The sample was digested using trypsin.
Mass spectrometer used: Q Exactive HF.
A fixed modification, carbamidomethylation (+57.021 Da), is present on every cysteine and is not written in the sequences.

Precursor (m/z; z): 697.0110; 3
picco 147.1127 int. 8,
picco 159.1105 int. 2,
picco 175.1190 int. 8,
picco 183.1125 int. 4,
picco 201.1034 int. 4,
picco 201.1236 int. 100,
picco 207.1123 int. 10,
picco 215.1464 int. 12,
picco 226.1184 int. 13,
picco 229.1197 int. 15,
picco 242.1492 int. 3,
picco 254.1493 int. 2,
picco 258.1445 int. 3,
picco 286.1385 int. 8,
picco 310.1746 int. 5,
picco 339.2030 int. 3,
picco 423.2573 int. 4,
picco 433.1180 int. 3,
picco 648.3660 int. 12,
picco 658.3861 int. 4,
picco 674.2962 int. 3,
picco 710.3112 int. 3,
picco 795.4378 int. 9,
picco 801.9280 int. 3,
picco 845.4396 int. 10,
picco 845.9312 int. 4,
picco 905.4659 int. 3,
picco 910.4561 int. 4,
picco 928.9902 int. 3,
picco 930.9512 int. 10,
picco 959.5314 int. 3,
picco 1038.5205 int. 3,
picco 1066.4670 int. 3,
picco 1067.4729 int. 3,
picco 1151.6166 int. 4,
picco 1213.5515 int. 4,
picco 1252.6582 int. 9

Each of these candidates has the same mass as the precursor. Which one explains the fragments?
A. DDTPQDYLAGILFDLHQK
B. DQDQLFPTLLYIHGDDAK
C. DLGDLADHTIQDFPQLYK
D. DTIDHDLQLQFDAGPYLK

C, which is DLGDLADHTIQDFPQLYK.

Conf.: 99%
Identified fragments: 147.1127 is y1; 310.1746 is y2; 423.2573 is y3; 648.3660 is y5; 795.4378 is y6; 910.4561 is y7; 1038.5205 is y8; 1151.6166 is y9; 1252.6582 is y10; 930.9512 is y16++; 229.1197 is b2; 286.1385 is b3; 201.1236 is a2; 258.1445 is a3; 226.1184 is PQ internal; 242.1492 is IQ internal; 339.2030 is PQL internal